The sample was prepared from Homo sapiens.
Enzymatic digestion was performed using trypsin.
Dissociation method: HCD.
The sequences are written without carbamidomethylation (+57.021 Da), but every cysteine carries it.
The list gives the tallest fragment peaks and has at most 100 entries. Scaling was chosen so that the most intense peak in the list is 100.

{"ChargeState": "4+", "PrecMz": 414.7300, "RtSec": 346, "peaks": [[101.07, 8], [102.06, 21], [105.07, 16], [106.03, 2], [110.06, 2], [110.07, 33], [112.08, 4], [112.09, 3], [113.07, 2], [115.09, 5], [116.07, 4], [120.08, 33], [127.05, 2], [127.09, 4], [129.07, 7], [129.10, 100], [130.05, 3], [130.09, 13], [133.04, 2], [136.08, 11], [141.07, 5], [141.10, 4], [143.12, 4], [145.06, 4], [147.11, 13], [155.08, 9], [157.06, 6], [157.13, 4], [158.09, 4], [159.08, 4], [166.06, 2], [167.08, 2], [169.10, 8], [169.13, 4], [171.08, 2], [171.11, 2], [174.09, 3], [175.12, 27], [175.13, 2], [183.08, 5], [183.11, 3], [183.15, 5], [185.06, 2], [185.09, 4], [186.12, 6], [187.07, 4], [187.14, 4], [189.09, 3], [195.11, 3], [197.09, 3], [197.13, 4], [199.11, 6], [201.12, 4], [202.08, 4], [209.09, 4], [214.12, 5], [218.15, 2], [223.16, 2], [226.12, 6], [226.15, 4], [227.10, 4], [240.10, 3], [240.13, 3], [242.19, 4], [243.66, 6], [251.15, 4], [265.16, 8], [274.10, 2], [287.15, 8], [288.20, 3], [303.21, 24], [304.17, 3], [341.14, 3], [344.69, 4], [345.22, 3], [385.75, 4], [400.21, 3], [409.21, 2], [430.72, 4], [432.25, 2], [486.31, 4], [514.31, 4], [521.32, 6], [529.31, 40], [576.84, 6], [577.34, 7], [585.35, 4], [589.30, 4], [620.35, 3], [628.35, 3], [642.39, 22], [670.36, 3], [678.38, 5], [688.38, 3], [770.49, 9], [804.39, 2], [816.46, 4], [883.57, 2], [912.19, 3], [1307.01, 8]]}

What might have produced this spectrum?
VNSGEQGTLKLPEKR 0.90

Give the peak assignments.
imm Q	101.07
imm E	102.06
imm R-NH3	112.09
y1-NH3	158.09
y1	175.12
a2	186.12
b2-NH3	197.09
b2	214.12
y4++	265.16
internal SGE	274.10
y2	303.21
b4-NH3	341.14
y6++	385.75
y3	432.25
y9++	521.32
y4	529.31
y10-NH3++	576.84
y10++	585.35
y5	642.39
y12++	678.38
y6	770.49
y7	883.57

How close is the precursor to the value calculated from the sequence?
The m/z calculates to 414.7323, so the error is -5.6 ppm.

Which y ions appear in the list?
y1, y2, y3, y4, y5, y6, y7, y9, y10 and y12.

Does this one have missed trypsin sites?
Yes, 2: after K10 and K14.